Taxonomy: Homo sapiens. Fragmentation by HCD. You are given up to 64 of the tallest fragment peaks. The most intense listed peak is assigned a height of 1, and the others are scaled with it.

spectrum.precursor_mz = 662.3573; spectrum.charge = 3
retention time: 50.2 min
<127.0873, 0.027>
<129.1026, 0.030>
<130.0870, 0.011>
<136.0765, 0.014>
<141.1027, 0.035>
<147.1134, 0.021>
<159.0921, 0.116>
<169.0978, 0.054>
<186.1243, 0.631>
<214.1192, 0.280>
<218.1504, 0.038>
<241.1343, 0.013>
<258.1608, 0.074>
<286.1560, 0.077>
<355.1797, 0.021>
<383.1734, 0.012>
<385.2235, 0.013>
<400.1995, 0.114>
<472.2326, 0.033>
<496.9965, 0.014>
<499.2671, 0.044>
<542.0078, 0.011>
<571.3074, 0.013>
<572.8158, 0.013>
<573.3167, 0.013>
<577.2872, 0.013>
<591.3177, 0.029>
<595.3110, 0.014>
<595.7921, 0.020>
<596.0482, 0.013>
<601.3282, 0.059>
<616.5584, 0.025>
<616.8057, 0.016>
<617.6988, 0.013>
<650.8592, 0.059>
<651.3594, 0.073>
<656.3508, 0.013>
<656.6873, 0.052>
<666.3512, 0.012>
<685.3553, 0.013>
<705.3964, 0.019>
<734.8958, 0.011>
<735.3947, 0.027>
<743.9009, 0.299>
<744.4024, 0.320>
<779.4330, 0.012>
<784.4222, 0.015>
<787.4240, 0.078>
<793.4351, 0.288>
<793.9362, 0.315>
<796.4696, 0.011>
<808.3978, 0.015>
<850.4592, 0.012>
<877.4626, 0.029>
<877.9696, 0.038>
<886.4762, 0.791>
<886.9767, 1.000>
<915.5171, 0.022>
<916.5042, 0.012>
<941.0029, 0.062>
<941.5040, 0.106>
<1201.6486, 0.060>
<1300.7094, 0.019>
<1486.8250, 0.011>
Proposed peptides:
#1 NVWVWVGTQKPLTEEAK: confident, 99%
Mods: none | Elemental formula: C92H141N23O26 | Error: +4.2 ppm | Cleavages seen: 11 of 16 | Protein match: E-selectin (SELE, P16581) | Protein's organism: Homo sapiens | Measured neutral mass: 1984.050 Da | Residues the ladder does not order: N1-V2, T8-Q9, P11-L12, T13-E15
Explained peaks: y1 +K at 147.1134, y2 +A at 218.1504, y5 +TEE at 577.2872, y7 +PL at 787.4240, y8 +K at 915.5171, y10++ +TQ at 572.8158, y11 +G at 1201.6486, y11++ at 601.3282, y12 +V at 1300.7094, y12++ at 650.8592, y13++ +W at 743.9009, y14++ +V at 793.4351, y15++ +W at 886.4762, y15+++ at 591.3177, b2 +NV at 214.1192, b3 +W at 400.1995, b4 +V at 499.2671, b5 +W at 685.3553, b6 +V at 784.4222, y1-H2O at 129.1026, y1-NH3 at 130.0870, y13-H2O++ at 734.8958, y13-NH3++ at 735.3947, y15-H2O++ at 877.4626, y15-NH3++ at 877.9696, b3-NH3 at 383.1734, a2 at 186.1243, prec-H2O+++ at 656.3508, prec-NH3+++ at 656.6873, int. VW-CO at 258.1608, int. VW at 286.1560, int. VWV at 385.2235, int. WVW at 472.2326, int. VWVW at 571.3074, immonium W at 159.0921, y10++ isotope at 573.3167, y12++ isotope at 651.3594, y13++ isotope at 744.4024, y14++ isotope at 793.9362, y15++ isotope at 886.9767